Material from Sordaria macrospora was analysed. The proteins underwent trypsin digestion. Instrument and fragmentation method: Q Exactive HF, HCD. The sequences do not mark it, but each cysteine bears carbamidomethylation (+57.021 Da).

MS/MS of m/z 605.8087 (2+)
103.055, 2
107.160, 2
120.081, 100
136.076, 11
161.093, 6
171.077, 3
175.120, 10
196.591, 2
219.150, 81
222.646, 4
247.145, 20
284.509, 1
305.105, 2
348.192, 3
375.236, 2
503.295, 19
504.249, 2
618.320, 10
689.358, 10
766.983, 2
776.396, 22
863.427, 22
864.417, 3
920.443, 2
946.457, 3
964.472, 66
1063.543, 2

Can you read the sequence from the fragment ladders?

With m/z 605.8087 and charge 2+, the precursor has a neutral mass of 1209.603 Da.

y series, read from the C-terminus, starting from water plus a proton (19.018):
y1 175.120: +156.102 = R
y3 375.236: +200.116 = a gap (could be L/I + S, or T + V, in either order)
y4 503.295: +128.059 = Q
y5 618.320: +115.025 = D
y6 689.358: +71.038 = A
y7 776.396: +87.038 = S
y8 863.427: +87.031 = S
y9 964.472: +101.045 = T
y10 1063.543: +99.071 = V
From the end of the y ladder to the whole peptide (MH+): 147.07 = F

b ions in order from the N-terminus, measured from a proton (1.007):
b2 247.145: +246.138 = a gap (could be F + V, in either order)
b3 348.192: +101.047 = T

Sequence with mass gaps: FVTSSADQ[200.116]R.

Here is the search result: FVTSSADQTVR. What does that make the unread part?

Gap 200.116 -> TV (200.116)
The peptide's calculated mass is 1209.599 Da.

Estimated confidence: confident, 99%
Assignments:
- y1, 175.120
- y3, 375.236
- y4, 503.295
- y5, 618.320
- y6, 689.358
- y7, 776.396
- y8, 863.427
- y9, 964.472
- y10, 1063.543
- b2, 247.145
- b3, 348.192
- y9-H2O, 946.457
- b5-H2O, 504.249
- a2, 219.150
- imm. F, 120.081